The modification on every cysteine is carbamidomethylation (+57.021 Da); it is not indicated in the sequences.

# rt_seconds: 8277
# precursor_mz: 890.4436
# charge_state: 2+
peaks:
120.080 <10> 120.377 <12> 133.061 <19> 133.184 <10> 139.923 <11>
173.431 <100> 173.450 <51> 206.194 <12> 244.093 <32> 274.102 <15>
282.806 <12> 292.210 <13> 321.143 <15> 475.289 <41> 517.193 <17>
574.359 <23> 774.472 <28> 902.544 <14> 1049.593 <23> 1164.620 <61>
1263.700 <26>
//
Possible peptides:
1. DQSGEVDFQSLVSQLK (prob. 0.99)
Bonds covered: 8 of 15
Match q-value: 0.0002
Protein: Phosphorylase b kinase regulatory subunit alpha, skeletal muscle isoform (Phka1, P18826)
Residues: 757-772
Observed mass: 1778.873 Da
Annotated peaks: 120.080 [F immonium], 244.093 [b2], 274.102 [int SGE], 475.289 [y4], 517.193 [b5], 574.359 [y5], 774.472 [y7], 902.544 [y8], 1049.593 [y9], 1164.620 [y10], 1263.700 [y11]

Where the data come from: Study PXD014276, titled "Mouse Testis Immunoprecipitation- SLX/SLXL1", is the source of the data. The sample under study is from Mus musculus. For digestion, trypsin was used. The peptide ions were fragmented by HCD.